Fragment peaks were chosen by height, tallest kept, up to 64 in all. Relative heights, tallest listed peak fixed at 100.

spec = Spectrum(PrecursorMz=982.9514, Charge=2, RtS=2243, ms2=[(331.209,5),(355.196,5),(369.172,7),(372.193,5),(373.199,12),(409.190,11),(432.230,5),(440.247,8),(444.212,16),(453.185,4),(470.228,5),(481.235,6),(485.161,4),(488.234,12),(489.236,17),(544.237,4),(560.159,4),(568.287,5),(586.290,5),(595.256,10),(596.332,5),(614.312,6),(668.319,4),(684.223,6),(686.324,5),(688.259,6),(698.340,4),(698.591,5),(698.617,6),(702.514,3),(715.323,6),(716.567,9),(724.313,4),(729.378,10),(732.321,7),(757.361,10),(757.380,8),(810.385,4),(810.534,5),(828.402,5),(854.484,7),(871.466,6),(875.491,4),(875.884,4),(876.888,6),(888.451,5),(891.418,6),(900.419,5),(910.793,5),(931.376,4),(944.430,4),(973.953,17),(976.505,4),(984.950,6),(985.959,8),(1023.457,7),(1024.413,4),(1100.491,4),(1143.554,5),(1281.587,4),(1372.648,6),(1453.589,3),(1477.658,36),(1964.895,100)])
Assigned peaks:
y3 +MMK 409.190
y5 +DA 595.256
y14 1477.658
y17 2+ +TGD 875.884
b5 488.234
b7 +PT 686.324
b8 +A 757.380
b9 +A 828.402
b4-H2O 355.196
b5-H2O 470.228
b7-H2O 668.319
b9-H2O 810.385
a8 729.378
precursor-H2O 2+ 973.953
precursor 1964.895
Best match: TLTGDPTAADDLAQDAMMK
Confidence: 90%
Chemical formula: C80H133N21O32S2
Share of listed intensity explained: 45%
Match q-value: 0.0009
From protein: RNA polymerase EcfG family sigma factor sigT (sigT, A0A0H3CDS0)
Residues: 36-54
Taxon: Caulobacter vibrioides
Order not fixed by the main ion series: T1-L2, T3-D5, P6-T7, D10-Q14, D15-A16, M17-K19

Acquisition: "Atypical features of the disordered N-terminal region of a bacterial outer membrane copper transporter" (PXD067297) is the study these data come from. Sample source (organism): Caulobacter vibrioides NA1000. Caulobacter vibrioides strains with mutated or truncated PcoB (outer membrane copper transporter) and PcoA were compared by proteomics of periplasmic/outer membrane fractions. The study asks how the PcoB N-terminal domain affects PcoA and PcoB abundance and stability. Conditions of this sample: strain: NA1000; medium: PYE. Digestion was done with trypsin. The measurements were made on timsTOF Pro.